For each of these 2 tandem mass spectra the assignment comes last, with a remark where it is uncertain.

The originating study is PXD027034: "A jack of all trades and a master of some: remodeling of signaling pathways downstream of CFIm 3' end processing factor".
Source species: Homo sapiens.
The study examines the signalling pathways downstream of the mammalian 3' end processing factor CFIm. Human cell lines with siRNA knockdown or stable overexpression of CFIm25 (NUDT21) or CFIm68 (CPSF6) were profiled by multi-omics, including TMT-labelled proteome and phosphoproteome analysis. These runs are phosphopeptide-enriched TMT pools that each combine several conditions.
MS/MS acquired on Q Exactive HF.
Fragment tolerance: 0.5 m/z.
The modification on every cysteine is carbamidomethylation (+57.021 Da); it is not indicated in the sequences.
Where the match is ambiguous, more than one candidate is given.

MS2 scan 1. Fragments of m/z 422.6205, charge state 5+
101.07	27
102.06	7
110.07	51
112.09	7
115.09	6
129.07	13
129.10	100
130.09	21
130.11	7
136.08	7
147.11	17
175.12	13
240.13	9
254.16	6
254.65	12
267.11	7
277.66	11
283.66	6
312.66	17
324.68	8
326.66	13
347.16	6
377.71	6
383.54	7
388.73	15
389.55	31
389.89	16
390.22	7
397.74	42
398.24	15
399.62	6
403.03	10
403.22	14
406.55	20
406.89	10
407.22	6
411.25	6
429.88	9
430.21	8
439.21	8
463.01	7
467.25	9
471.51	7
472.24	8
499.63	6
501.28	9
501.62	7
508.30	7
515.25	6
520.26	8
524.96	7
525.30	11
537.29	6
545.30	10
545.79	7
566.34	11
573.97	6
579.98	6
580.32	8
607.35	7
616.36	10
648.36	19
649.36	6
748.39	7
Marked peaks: none made
Rank 1: none found

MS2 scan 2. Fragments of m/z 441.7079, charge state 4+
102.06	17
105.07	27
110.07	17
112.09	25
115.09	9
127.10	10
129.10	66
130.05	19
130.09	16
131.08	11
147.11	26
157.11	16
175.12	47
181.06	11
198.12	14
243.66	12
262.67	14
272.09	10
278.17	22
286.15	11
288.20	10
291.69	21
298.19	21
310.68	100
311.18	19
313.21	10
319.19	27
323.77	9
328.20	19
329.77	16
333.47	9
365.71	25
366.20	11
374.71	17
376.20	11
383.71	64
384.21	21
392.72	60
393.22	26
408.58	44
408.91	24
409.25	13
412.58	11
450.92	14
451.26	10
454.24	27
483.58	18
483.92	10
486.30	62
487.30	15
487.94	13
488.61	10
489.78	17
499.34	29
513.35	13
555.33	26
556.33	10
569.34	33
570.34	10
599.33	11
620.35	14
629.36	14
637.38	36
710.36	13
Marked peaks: {"129.10": "y1-H2O or b2++", "147.11": "y1", "383.71": "b9+++"}
Rank 1: KKETIT[+79.9663]ES[+79.9663]AGRQQK [0.45]; KKET[+79.9663]ITES[+79.9663]AGRQQK [0.10]; KKET[+79.9663]IT[+79.9663]ESAGRQQK [0.05]; none of these [0.40]